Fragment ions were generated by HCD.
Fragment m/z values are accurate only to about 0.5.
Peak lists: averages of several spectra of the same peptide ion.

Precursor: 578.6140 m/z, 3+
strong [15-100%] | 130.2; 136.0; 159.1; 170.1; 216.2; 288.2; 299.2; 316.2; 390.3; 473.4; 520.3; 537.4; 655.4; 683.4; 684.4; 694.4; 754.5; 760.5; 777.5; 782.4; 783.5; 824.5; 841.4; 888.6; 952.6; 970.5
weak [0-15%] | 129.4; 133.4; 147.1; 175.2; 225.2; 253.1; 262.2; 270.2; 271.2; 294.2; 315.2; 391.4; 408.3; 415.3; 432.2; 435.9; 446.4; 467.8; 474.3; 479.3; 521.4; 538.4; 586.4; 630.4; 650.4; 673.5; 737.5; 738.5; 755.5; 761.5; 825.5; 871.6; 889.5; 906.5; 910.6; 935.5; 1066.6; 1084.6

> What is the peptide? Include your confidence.
RAYEYVQSSIM[+15.9949]GASR
Reliability: 99%

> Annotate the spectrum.
136.0 → immonium Y
175.2 → y1
262.2 → y2
315.2 → y3-H2O
390.3 → y4
467.8 → y9-H2O++
520.3 → b4
521.4 → b4 13C
537.4 → y5
538.4 → y5 13C
650.4 → y6
655.4 → a5
683.4 → b5
684.4 → b5 13C
737.5 → y7
738.5 → y7 13C
782.4 → b6
783.5 → b6 13C
824.5 → y8
825.5 → y8 13C
910.6 → b7
935.5 → y9-NH3
952.6 → y9
1066.6 → b9-H2O
1084.6 → b9

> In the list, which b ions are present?
b4, b5, b6, b7 and b9.